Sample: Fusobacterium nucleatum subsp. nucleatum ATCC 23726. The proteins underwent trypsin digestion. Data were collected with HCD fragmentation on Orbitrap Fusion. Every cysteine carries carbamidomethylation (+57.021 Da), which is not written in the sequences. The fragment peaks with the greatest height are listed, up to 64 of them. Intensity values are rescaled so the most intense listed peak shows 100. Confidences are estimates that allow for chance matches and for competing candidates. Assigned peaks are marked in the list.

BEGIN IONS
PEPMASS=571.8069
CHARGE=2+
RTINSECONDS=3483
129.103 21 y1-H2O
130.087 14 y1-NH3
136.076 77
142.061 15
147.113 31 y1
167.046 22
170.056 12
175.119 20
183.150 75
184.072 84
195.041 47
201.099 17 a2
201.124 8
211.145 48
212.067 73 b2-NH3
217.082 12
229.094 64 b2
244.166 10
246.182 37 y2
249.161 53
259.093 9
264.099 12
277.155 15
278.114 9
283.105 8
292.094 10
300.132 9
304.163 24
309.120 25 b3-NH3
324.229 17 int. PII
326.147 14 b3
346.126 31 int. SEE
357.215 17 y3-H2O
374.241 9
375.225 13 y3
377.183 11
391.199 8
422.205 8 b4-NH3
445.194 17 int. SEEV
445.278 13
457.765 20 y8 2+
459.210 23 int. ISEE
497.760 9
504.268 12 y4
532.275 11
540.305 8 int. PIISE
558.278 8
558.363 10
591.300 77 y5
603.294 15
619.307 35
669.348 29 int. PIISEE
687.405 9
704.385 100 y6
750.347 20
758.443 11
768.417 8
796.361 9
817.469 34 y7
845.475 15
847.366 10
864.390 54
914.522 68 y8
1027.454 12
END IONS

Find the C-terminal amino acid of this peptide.
It is lysine (K).

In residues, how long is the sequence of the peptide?
It contains 10 residues.

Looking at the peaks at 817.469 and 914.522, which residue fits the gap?
The step is 97.053; proline (P) has residue mass 97.053 and matches it.

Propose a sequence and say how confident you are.
NNPIISEEVK
Match probability: 99%
Looks chimeric with: LYNMSVEER (2+, m/z 570.77): 175.119 [y1] | 277.155 [b2] | 304.163 [y2] | 391.199 [b3] | 532.275 [y4] | 619.307 [y5] | 750.347 [y6] | 864.390 [y7] | 1027.454 [y8]